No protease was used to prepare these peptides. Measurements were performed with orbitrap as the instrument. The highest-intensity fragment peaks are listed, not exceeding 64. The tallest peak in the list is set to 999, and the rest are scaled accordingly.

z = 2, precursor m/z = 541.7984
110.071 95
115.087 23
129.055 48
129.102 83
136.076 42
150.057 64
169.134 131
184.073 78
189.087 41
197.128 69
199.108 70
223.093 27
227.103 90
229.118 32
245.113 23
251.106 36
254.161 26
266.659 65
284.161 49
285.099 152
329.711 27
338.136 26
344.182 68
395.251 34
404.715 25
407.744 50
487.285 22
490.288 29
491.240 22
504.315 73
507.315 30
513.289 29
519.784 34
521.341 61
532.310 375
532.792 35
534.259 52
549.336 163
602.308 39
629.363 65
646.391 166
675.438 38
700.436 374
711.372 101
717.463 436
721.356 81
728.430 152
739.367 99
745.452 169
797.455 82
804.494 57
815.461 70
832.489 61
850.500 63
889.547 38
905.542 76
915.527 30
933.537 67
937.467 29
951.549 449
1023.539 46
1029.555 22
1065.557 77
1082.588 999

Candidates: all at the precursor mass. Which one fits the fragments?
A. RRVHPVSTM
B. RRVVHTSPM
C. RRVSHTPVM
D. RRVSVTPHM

Option: A; peptide: RRVHPVSTM.

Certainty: 0.99
Labelled peaks: 1082.588 (p+); 717.463 (a6+); 532.310 (b4-NH3+); 745.452 (b6+); 646.391 (b5+); 549.336 (b4+); 728.430 (b6-NH3+); 110.071 (H immonium); 905.542 (a8+); 815.461 (b7-NH3+); 933.537 (b8+); 629.363 (b5-NH3+); 266.659 (b4-NH3++); 150.057 (y1+); 521.341 (a4+); 832.489 (b7+); 804.494 (a7+); 534.259 (y5+); 407.744 (b7-H2O++); 284.161 (int. PVS); 251.106 (y2+); 532.792 (p-H2O++); 395.251 (b3-NH3+); 915.527 (b8-H2O+); 490.288 (int. RVHP); 338.136 (y3+)